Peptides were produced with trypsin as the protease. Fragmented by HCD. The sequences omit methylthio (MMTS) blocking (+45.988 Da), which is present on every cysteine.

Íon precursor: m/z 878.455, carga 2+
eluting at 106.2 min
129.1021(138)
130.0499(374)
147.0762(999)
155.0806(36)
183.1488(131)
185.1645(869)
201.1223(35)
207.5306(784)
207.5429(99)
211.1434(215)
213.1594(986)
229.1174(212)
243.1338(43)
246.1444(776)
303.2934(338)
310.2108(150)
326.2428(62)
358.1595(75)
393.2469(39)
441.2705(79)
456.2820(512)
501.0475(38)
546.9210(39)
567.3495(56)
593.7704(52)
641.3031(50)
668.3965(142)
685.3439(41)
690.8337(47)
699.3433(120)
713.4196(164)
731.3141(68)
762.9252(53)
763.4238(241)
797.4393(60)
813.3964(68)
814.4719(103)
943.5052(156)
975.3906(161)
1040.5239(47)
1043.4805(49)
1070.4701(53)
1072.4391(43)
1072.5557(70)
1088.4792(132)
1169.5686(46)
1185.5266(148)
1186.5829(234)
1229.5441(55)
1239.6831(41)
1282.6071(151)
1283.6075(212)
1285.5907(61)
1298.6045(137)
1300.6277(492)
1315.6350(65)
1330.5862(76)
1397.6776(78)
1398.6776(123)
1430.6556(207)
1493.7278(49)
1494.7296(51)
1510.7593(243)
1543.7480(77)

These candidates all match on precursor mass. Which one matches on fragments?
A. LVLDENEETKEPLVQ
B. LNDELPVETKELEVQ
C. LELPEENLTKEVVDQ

A; LVLDENEETKEPLVQ. Matching the b and y ions to the spectrum gives 20 for A, 3 for B and 2 for C.

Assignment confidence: confident
Peak labels: 130.0499 y1-NH3+, 147.0762 y1+, 183.1488 int PL-CO, 185.1645 a2+, 211.1434 int PL, 213.1594 b2+, 229.1174 y2-NH3+, 246.1444 y2+, 310.2108 int PLV, 326.2428 b3+, 358.1595 int LDE, 441.2705 b4+, 456.2820 y4+, 690.8337 b12-NH3++, 699.3433 b12++, 713.4196 y6+, 797.4393 y7-NH3+, 813.3964 b7+, 814.4719 y7+, 943.5052 y8+, 1043.4805 b9+, 1072.5557 y9+, 1169.5686 y10-NH3+, 1186.5829 y10+, 1282.6071 b11-H2O+, 1283.6075 b11-NH3+, 1298.6045 y11-NH3+, 1300.6277 b11+, 1315.6350 y11+, 1397.6776 b12+, 1398.6776 b12+ M+1, 1430.6556 y12+, 1493.7278 b13-NH3+, 1494.7296 b13-NH3+ M+1, 1510.7593 b13+, 1543.7480 y13+